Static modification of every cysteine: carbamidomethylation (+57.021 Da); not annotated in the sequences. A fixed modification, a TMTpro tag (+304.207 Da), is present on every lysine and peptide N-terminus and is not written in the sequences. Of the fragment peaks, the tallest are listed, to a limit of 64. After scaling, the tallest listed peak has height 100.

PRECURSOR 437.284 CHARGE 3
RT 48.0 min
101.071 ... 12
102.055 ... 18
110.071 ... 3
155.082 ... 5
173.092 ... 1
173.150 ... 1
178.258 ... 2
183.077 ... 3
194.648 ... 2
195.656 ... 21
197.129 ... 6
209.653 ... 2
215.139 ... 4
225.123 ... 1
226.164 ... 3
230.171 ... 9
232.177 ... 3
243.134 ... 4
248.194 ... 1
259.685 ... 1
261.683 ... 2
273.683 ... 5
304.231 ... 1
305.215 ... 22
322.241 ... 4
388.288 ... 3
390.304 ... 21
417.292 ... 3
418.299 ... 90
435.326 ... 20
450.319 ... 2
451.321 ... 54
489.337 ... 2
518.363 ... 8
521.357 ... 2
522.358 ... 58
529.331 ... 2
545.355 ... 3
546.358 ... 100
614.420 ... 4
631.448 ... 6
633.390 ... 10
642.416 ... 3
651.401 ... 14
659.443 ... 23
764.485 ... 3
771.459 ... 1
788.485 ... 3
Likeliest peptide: VAALEAK - 85%
Modifications: only the fixed ones
Formula: C47[13C]14H106N10[15N]4O16
Matched intensity: 58%
Bond coverage: 4 of 6
Precursor neutral mass: 1308.830 Da
Order not fixed by the main ion series: V1-A3
Ions assigned:
101.071 ... 12 = ?
102.055 ... 18 = imm. E
110.071 ... 3 = ?
155.082 ... 5 = ?
173.092 ... 1 = ?
173.150 ... 1 = ?
178.258 ... 2 = ?
183.077 ... 3 = ?
194.648 ... 2 = ?
195.656 ... 21 = ?
197.129 ... 6 = ?
209.653 ... 2 = ?
215.139 ... 4 = LE-CO internal
225.123 ... 1 = LE-H2O internal
226.164 ... 3 = y1²⁺
230.171 ... 9 = ?
232.177 ... 3 = ?
243.134 ... 4 = LE internal
248.194 ... 1 = ?
259.685 ... 1 = ?
261.683 ... 2 = y2²⁺
273.683 ... 5 = ?
304.231 ... 1 = ?
305.215 ... 22 = whole tag
322.241 ... 4 = ?
388.288 ... 3 = ?
390.304 ... 21 = ?
417.292 ... 3 = ?
418.299 ... 90 = ?
435.326 ... 20 = ?
450.319 ... 2 = ?
451.321 ... 54 = y1
489.337 ... 2 = ?
518.363 ... 8 = a3
521.357 ... 2 = ?
522.358 ... 58 = y2
529.331 ... 2 = ?
545.355 ... 3 = ?
546.358 ... 100 = b3
614.420 ... 4 = ?
631.448 ... 6 = a4
633.390 ... 10 = y3-H2O
642.416 ... 3 = ?
651.401 ... 14 = y3
659.443 ... 23 = b4
764.485 ... 3 = y4
771.459 ... 1 = ?
788.485 ... 3 = b5

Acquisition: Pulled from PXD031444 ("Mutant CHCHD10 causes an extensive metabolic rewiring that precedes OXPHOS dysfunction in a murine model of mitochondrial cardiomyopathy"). The sample was prepared from Mus musculus. Recorded for this sample: material: heart. Protease used: trypsin. The mass spectrometer used was Orbitrap Fusion Lumos, with HCD as the fragmentation method.